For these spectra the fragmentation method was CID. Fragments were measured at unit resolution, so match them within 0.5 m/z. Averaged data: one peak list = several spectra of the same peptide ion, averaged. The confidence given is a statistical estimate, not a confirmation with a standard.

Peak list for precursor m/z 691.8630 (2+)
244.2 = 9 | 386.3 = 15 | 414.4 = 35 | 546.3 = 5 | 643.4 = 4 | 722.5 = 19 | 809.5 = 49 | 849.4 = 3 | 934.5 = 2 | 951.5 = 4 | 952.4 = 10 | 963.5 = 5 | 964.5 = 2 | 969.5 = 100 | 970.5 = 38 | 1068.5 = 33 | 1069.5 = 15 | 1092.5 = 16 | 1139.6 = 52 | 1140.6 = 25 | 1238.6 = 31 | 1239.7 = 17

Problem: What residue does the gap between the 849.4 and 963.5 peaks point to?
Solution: Peak-to-peak difference 114.1; matches asparagine (N), residue mass 114.0.

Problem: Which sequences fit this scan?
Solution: [iTRAQ4plex]-VAVC[Carbamidomethyl]STSNEK[iTRAQ4plex]
Confidence: very strong, 99%

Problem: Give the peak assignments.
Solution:
* 244.2 = b1
* 386.3 = a3
* 414.4 = b3
* 546.3 = a4
* 643.4 = b5-18
* 722.5 = y5
* 809.5 = y6
* 849.4 = b7
* 951.5 = y7-18
* 952.4 = y7-17
* 963.5 = b8
* 964.5 = b8+i
* 969.5 = y7
* 970.5 = y7+i
* 1068.5 = y8
* 1069.5 = y8+i
* 1092.5 = b9
* 1139.6 = y9
* 1140.6 = y9+i

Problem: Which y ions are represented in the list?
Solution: y5, y6, y7, y8 and y9.

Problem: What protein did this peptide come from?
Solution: CBBY-like protein (CBBY, Q94K71), residues 194 to 203.